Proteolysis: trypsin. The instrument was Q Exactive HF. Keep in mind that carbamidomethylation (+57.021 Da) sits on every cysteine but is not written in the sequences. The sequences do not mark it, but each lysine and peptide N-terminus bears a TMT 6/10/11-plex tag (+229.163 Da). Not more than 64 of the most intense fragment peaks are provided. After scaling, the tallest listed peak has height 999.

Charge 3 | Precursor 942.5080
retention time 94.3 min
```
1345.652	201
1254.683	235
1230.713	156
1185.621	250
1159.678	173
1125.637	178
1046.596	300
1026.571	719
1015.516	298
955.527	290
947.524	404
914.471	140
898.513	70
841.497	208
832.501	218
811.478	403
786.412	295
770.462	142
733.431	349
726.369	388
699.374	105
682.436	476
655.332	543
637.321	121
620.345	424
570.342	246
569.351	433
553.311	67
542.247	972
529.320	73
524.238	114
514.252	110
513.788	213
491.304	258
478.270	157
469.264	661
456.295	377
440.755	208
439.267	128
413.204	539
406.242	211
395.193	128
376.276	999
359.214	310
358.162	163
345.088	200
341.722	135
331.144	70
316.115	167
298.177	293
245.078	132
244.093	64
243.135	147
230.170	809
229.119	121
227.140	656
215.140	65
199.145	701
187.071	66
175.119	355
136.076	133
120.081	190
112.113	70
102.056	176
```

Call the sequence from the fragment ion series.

The 3+ precursor at m/z 942.5080 corresponds to a neutral mass of 2824.502 Da.

y series, read from the C-terminus, beginning at water plus a proton (19.018):
y1 175.119: +156.101 = R
y 456.295: +281.176 = residues left unassigned
y 570.342: +114.047 = N
y 699.374: +129.032 = E
y 786.412: +87.038 = S
y 914.471: +128.059 = Q
y 1015.516: +101.045 = T
y 1185.621: +170.105 = maybe A + V, or G + L/I; order not shown
y 1345.652: +160.031 = C(+57.02)
Beyond the last y ion, up to the whole peptide (MH+): 1479.86 = residues left unassigned

With a proton (1.007) as the starting point, the b ladder from the N-terminus reads:
b1 359.214: +358.207 = E with the terminal +229.16
b3 569.351: +210.137 = maybe L/I + P; order not shown
b4 682.436: +113.085 = L/I
b5 811.478: +129.042 = E
b6 898.513: +87.035 = S
b7 955.527: +57.014 = G
b8 1026.571: +71.044 = A
b9 1125.637: +99.066 = V
b10 1254.683: +129.046 = E

Joining the ladders at b 1254.683 and y 1345.652: 226.18 = possibly L/I + L/I

What the steps support is E<210.137>LESGAVE<226.18>C<170.105>TQSEN<281.176>R; they leave the rest open. Read L as L or I.

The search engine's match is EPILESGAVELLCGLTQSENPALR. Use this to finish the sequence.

210.137 = PI (calculated 210.137)
226.18 = LL (calculated 226.168)
170.105 = GL (calculated 170.106)
281.176 = PAL (calculated 281.174)
Peptide mass: 2824.484 Da (calculated).

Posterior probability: 99%
Annotation:
m/z 175.119: y1
m/z 456.295: y4
m/z 570.342: y5
m/z 699.374: y6
m/z 786.412: y7
m/z 914.471: y8
m/z 1015.516: y9
m/z 1185.621: y11
m/z 1345.652: y12
m/z 359.214: b1
m/z 569.351: b3
m/z 682.436: b4
m/z 811.478: b5
m/z 898.513: b6
m/z 955.527: b7
m/z 1026.571: b8
m/z 1125.637: b9
m/z 1254.683: b10
m/z 439.267: y4-NH3
m/z 553.311: y5-NH3
m/z 331.144: internal LCG
m/z 102.056: immonium E
m/z 230.170: tag ion